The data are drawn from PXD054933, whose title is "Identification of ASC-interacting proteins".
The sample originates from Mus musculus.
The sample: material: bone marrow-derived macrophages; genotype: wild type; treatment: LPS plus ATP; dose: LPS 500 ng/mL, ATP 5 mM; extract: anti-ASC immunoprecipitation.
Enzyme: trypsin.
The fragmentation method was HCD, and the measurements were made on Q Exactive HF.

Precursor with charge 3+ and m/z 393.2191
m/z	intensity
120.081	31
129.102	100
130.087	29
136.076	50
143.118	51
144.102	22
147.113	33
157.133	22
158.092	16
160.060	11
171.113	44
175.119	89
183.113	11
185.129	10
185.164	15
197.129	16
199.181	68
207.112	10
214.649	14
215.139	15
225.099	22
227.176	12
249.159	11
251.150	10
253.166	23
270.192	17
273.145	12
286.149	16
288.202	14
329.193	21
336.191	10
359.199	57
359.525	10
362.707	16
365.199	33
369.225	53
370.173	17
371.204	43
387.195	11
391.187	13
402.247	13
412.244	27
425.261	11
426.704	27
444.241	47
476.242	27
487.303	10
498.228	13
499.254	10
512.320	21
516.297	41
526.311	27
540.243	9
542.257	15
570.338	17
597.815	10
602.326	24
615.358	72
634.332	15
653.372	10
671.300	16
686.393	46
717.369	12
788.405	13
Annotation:
y1-NH3	158.092
y1	175.119
a2	199.181
b2	227.176
y3	359.199
y6 2+	391.187
y7 2+	426.704
y8-CH4SO 2+	444.241
y8 2+	476.242
y4	487.303
b5-H2O	526.311
y5-CH4SO	570.338
y5	634.332
y6-CH4SO	717.369
y7-CH4SO	788.405
Rank 1: LIVAM(ox)M(ox)KPSR (prob. 0.99)
Chemical formula: C50H92N14O14S2
Error: -0.4 ppm
Explained intensity: 28%
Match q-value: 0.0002
Protein: Annexin A5 (Anxa5, P48036)
Location: 78-87
Species: Mus musculus
Stretches of unproven order: P8-S9